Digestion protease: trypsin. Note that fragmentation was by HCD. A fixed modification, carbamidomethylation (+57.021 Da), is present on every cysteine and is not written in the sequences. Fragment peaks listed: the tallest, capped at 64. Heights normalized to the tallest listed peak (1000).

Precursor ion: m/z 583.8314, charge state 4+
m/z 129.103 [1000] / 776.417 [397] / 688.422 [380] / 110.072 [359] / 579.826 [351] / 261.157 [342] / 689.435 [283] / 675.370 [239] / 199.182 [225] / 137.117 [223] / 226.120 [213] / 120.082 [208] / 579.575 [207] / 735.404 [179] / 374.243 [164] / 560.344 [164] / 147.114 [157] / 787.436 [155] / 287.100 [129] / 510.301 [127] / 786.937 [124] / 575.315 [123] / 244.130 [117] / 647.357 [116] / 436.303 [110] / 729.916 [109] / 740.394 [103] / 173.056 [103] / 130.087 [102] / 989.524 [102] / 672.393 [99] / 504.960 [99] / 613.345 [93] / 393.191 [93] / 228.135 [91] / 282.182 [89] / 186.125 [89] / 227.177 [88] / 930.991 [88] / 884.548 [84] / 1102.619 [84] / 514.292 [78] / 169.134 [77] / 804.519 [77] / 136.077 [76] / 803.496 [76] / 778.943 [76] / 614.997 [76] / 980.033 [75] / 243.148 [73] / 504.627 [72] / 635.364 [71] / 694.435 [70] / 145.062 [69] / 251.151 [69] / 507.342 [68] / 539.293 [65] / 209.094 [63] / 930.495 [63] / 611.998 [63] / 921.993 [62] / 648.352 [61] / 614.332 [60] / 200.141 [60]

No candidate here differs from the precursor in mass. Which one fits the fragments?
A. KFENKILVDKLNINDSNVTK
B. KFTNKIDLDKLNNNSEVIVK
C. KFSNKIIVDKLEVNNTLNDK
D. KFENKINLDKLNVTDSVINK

D; KFENKINLDKLNVTDSVINK. Looking at matched b and y ions, we get 5 for A, 3 for B, 3 for C and 16 for D.

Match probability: 99%
Peaks accounted for: immonium F = 120.08 | y1-H2O+ = 129.10 | y1-NH3+ = 130.09 | y1+ = 147.11 | y2-H2O+ = 243.15 | y2-NH3+ = 244.13 | y2+ = 261.16 | y3+ = 374.24 | y5+ = 560.34 | parent-NH3++++ = 579.58 | parent-NH3++++ isotope = 579.83 | b5+ = 647.36 | b11++ = 672.39 | y6+ = 675.37 | y13++ = 729.92 | y19+++ = 735.40 | y7+ = 776.42 | b13++ = 778.94 | y14++ = 786.94 | y14++ isotope = 787.44 | b16-NH3++ = 921.99 | b16++ = 930.50 | b16++ isotope = 930.99 | b17++ = 980.03 | y9+ = 989.52 | y10+ = 1102.62